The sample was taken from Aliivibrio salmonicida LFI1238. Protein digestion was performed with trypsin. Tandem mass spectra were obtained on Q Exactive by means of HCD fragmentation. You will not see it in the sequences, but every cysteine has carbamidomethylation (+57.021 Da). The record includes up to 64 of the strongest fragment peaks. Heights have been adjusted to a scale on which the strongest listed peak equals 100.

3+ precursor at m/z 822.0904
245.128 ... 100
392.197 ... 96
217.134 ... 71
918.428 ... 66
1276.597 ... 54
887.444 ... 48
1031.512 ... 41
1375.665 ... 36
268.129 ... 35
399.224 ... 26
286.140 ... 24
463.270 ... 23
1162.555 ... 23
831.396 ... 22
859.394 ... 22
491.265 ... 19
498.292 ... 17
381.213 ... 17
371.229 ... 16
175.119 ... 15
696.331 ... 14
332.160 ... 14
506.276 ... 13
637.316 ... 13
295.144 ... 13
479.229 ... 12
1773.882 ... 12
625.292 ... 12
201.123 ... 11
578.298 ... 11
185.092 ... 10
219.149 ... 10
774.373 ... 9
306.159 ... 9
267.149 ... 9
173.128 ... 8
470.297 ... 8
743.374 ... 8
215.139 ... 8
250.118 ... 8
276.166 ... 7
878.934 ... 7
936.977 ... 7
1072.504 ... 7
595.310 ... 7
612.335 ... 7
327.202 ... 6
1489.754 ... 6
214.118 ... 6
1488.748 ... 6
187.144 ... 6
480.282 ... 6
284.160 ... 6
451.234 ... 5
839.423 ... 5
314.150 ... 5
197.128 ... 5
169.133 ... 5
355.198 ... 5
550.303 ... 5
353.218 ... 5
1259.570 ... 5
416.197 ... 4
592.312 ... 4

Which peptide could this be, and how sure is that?
ISPFFVPSTIVNMISGHMSIMR
Conf.: confident, 99%

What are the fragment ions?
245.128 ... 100 [y4-NH3^2]
392.197 ... 96 [PFF internal]
217.134 ... 71 [?]
918.428 ... 66 [y8]
1276.597 ... 54 [y11]
887.444 ... 48 [y16^2]
1031.512 ... 41 [y9]
1375.665 ... 36 [y12]
268.129 ... 35 [PST-H2O internal]
399.224 ... 26 [PSTI internal]
286.140 ... 24 [PST internal]
463.270 ... 23 [?]
1162.555 ... 23 [y10]
831.396 ... 22 [y7]
859.394 ... 22 [?]
491.265 ... 19 [PFFV internal]
498.292 ... 17 [PSTIV internal]
381.213 ... 17 [?]
371.229 ... 16 [?]
175.119 ... 15 [y1]
696.331 ... 14 [?]
332.160 ... 14 [SPF internal]
506.276 ... 13 [y4]
637.316 ... 13 [y5]
295.144 ... 13 [FF internal]
479.229 ... 12 [SPFF internal]
1773.882 ... 12 [y16]
625.292 ... 12 [?]
201.123 ... 11 [b2]
578.298 ... 11 [?]
185.092 ... 10 [SP internal]
219.149 ... 10 [?]
774.373 ... 9 [y6]
306.159 ... 9 [y2]
267.149 ... 9 [FF-CO internal]
173.128 ... 8 [a2]
470.297 ... 8 [?]
743.374 ... 8 [?]
215.139 ... 8 [TI internal]
250.118 ... 8 [?]
276.166 ... 7 [?]
878.934 ... 7 [y16-NH3^2]
936.977 ... 7 [y17^2]
1072.504 ... 7 [?]
595.310 ... 7 [?]
612.335 ... 7 [PSTIVN internal]
327.202 ... 6 [IVN internal]
1489.754 ... 6 [y13 M+1]
214.118 ... 6 [VN internal]
1488.748 ... 6 [y13]
187.144 ... 6 [TI-CO internal]
480.282 ... 6 [?]
284.160 ... 6 [VPS internal]
451.234 ... 5 [?]
839.423 ... 5 [?]
314.150 ... 5 [SPF-H2O internal]
197.128 ... 5 [VP internal]
169.133 ... 5 [VP-CO internal]
355.198 ... 5 [?]
550.303 ... 5 [?]
353.218 ... 5 [?]
1259.570 ... 5 [y11-NH3]
416.197 ... 4 [y7^2]
592.312 ... 4 [b5]

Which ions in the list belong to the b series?
b2 and b5.

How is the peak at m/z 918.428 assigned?
m/z 918.428 is labelled y8, which refers to the last 8 residues (SGHMSIMR), charge 1+.

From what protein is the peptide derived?
3-oxoacyl-[acyl-carrier-protein] synthase 2 (fabF, B6EJ01), residues 130 to 151.